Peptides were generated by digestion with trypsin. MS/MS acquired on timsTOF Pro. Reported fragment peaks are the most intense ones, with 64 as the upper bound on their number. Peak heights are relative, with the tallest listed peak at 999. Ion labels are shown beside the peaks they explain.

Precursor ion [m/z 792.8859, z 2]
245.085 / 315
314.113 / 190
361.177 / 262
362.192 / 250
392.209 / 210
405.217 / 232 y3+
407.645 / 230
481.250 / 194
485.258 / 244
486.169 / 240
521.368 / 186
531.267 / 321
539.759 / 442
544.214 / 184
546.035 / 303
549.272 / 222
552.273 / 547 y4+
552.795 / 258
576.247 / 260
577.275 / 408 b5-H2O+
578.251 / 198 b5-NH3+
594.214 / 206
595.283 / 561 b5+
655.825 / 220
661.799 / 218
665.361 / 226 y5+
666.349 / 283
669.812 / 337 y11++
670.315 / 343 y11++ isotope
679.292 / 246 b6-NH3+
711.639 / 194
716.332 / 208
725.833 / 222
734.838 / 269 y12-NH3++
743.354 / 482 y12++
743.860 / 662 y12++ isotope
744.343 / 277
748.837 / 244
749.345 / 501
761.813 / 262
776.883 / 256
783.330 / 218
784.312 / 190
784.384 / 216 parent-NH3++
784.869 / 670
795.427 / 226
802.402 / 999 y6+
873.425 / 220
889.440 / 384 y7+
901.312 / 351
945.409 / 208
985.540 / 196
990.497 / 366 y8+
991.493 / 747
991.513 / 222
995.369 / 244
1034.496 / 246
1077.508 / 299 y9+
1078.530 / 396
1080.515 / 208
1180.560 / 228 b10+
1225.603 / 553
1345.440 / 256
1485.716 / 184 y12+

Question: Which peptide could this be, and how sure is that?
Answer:
* VFNFSTSHIFETR [99%]